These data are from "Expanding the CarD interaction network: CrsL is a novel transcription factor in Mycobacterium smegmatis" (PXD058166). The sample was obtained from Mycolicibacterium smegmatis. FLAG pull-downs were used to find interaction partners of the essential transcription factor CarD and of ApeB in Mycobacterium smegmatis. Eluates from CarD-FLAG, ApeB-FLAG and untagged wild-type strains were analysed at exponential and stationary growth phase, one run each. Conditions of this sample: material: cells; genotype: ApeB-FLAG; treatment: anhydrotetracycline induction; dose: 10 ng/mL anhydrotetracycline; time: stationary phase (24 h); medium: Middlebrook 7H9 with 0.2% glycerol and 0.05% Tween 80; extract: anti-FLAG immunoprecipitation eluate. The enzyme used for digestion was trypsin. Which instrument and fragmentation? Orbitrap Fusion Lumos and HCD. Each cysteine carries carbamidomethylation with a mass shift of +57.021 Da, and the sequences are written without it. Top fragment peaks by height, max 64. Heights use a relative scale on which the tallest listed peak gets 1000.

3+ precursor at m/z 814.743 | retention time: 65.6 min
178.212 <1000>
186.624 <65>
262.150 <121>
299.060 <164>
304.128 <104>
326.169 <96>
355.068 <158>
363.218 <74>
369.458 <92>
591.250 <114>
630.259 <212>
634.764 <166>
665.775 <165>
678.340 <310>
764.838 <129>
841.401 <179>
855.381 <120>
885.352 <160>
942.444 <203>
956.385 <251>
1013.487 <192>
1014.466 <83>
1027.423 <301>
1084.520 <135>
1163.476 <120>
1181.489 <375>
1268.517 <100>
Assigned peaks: 262.150 (y2+), 326.169 (b3-H2O+), 678.340 (y6+), 841.401 (y7+), 942.444 (y8+), 1013.487 (y9+), 1084.520 (y10+)
Best candidate: ETLIQNGQVDFIAATYSITDSR - high
Mods: none | Formula: C106H168N28O38 | Calculated monoisotopic mass: 2441.2074 Da | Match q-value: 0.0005 | From protein: Glutamate binding protein (MSMEG_2727, A0QVX3) | Protein positions: 90-111 | Observed mass: 2441.207 Da